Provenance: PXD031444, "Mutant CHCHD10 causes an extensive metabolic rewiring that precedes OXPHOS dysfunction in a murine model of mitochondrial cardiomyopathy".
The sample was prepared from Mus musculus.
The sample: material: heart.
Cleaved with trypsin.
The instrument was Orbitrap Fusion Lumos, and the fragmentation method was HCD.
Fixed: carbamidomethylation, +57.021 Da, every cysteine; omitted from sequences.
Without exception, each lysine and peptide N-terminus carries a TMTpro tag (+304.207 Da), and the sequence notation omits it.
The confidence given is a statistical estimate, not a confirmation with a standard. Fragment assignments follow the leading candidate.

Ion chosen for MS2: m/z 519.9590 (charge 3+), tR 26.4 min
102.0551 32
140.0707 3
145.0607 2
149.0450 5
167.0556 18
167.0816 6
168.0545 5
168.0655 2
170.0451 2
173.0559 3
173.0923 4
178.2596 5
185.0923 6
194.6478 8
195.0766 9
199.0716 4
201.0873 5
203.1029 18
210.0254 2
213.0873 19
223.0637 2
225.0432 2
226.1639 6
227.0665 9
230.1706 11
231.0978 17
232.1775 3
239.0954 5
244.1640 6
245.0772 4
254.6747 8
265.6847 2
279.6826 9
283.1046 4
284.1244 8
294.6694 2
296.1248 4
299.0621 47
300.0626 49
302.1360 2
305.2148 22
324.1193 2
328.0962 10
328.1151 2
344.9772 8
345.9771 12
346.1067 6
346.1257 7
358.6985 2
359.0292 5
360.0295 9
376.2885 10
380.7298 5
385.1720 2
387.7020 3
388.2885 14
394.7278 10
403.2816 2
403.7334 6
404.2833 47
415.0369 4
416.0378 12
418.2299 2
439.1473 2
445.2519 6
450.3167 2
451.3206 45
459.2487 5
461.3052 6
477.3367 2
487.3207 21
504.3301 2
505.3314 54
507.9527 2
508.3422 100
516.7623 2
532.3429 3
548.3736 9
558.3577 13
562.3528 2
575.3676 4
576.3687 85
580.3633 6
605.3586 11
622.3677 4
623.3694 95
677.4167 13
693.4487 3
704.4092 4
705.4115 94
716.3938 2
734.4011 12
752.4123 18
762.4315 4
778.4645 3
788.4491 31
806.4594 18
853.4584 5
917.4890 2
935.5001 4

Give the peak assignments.
451.3206: y1 | 226.1639: y1 2+ | 508.3422: y2 | 254.6747: y2 2+ | 623.3694: y3 | 752.4123: y4 | 853.4584: y5 | 404.2833: b1 | 505.3314: b2 | 576.3687: b3 | 705.4115: b4 | 806.4594: b5 | 935.5001: b6 | 605.3586: y3-H2O | 734.4011: y4-H2O | 418.2299: y5-H2O 2+ | 487.3207: b2-H2O | 558.3577: b3-H2O | 788.4491: b5-H2O | 917.4890: b6-H2O | 376.2885: a1 | 477.3367: a2 | 548.3736: a3 | 677.4167: a4 | 778.4645: a5 | 145.0607: int(N[Deamidated]G-CO) | 173.0559: int(N[Deamidated]G) | 173.0923: int(TA) | 201.0873: int(AE) | 203.1029: int(ET-CO) | 213.0873: int(ET-H2O) | 227.0665: int(EN[Deamidated]-H2O) | 231.0978: int(ET) | 245.0772: int(EN[Deamidated]) | 284.1244: int(TAE-H2O) | 302.1360: int(TAE) | 328.1151: int(TEN[Deamidated]-H2O) | 346.1257: int(TEN[Deamidated]) | 102.0551: imm E | 305.2148: cleaved tag

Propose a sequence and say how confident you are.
{"VTAETEN[Deamidated]GK": "99%"}

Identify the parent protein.
Myosin-6 (Myh6, Q02566), residues 59 to 67 (shared; other genes: 1).

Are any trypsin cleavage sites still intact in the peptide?
No site was missed.

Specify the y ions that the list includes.
y1, y2, y3, y4 and y5.

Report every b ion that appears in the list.
b1, b2, b3, b4, b5 and b6.